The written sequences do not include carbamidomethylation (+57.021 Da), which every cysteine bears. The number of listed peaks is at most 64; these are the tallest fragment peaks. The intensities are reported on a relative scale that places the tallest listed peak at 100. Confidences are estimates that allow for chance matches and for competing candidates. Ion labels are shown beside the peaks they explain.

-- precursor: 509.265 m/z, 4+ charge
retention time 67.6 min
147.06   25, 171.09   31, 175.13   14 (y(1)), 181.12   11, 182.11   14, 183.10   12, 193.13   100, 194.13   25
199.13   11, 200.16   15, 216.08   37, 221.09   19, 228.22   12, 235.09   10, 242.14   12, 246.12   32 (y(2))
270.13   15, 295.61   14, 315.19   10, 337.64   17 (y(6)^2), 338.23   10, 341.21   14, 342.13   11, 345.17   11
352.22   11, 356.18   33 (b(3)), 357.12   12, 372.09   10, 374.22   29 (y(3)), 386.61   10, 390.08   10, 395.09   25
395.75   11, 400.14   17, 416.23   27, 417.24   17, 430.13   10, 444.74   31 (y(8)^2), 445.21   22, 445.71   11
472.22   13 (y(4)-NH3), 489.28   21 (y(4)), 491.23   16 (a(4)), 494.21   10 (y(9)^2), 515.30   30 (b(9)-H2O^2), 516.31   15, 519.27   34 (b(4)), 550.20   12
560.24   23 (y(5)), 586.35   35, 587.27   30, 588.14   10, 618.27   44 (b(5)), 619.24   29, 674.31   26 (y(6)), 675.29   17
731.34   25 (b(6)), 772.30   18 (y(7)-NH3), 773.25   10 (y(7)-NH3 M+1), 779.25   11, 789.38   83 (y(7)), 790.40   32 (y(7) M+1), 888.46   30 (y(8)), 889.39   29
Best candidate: FAHYVITSQVVN(deam)NADKAR 75% / FAHYVITSQVVNN(deam)ADKAR 20%
Same sequence; the site is what is uncertain.
Source protein: Inter-alpha-trypsin inhibitor heavy chain H1 (Itih1, Q61702)
Location: 63-80
Taxon: Mus musculus

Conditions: Organism of origin: Mus musculus. Digest: trypsin. MS2 resolution: low (0.5 m/z tolerance).